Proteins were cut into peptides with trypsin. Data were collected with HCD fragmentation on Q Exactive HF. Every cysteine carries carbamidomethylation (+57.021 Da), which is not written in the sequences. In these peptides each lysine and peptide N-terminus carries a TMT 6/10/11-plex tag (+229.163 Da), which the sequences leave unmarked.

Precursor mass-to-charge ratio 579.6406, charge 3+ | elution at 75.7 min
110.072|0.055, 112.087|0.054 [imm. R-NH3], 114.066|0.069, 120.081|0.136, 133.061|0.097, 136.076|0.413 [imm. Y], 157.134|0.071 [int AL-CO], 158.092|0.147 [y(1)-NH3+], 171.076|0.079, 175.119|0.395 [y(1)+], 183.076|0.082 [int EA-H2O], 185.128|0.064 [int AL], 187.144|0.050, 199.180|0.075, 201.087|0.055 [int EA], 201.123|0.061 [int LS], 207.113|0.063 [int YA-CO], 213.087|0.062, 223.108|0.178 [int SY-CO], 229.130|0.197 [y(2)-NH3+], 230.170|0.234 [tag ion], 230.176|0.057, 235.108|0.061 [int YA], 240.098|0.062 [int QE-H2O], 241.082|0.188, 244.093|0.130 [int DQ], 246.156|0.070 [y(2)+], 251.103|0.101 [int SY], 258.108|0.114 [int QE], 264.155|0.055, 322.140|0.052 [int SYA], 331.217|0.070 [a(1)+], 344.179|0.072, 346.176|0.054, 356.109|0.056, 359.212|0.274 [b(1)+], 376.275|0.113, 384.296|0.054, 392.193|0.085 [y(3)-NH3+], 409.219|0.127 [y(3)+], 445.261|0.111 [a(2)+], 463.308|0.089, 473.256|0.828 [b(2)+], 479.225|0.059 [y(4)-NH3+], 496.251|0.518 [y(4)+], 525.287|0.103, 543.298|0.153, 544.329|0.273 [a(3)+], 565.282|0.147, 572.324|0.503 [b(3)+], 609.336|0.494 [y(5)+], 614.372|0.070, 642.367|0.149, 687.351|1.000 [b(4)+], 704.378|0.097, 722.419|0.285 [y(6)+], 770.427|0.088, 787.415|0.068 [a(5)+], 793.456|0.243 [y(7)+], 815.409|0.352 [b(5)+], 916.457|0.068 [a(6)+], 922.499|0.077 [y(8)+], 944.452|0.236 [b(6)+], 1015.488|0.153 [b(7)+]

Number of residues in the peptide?
Its length is 13 residues.

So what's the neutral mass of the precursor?
1735.900 Da, obtained as 3 × (m/z − 1.00728).

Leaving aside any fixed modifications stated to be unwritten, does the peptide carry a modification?
The answer is no.

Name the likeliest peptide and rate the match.
ENVDQEALLSYAR
Confidence in the match: 99%

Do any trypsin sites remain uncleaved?
Zero.

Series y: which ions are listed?
y1, y2, y3, y4, y5, y6, y7 and y8.